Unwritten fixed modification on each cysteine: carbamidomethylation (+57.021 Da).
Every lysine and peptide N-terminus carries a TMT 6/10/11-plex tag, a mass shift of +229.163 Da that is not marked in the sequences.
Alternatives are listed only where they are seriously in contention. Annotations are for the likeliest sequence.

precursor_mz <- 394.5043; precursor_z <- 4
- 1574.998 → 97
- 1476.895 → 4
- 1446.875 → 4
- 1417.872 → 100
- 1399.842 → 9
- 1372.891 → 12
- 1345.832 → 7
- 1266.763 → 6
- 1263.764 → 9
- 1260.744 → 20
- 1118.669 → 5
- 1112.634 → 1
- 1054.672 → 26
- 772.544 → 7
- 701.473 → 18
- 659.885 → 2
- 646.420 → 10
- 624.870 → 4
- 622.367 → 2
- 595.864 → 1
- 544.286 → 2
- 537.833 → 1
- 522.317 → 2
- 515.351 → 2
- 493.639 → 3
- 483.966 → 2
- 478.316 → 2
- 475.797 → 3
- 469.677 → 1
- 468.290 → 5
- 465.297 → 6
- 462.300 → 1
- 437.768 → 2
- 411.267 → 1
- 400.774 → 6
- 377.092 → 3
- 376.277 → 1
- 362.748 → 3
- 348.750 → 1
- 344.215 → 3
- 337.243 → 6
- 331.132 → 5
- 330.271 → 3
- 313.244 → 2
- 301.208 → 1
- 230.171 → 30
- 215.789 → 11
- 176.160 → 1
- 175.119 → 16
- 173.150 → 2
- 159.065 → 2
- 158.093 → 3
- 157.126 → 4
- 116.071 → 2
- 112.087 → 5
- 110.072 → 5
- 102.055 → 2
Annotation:
y1: 175.119
y3: 646.420
y5^2: 437.768
y6^3: 411.267
b1: 344.215
b2: 701.473
b3^2: 400.774
b4^2: 465.297
b5^2: 522.317
y1-NH3: 158.093
y2-NH3: 515.351
a3: 772.544
precursor: 1574.998
imm(E): 102.055
imm(R-NH3): 112.087
intact tag: 230.171
Proposed peptide: NKVENKR 99%
Mods: only the fixed ones
Formula: C60[13C]12H126N17[15N]3O18
Monoisotopic mass: 1573.9873 Da
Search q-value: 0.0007
Order not fixed by the main ion series: none

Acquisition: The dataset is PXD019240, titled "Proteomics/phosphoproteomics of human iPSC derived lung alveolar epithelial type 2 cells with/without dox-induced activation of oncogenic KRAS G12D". The analysed material came from Homo sapiens. Recorded for this sample: strain: iPSC line with NKX2-1 GFP and SFTPC tdTomato reporters; material: iPSC-derived alveolar epithelial type 2 cells; genotype: doxycycline-inducible KRAS G12D in AAVS1; extract: whole proteome; tmt mix: doxycycline vs vehicle. The digesting enzyme was trypsin. Recorded on Q Exactive HF-X. The peak lists were processed by MaxQuant, which moves fragments of known charge to their 1+ m/z.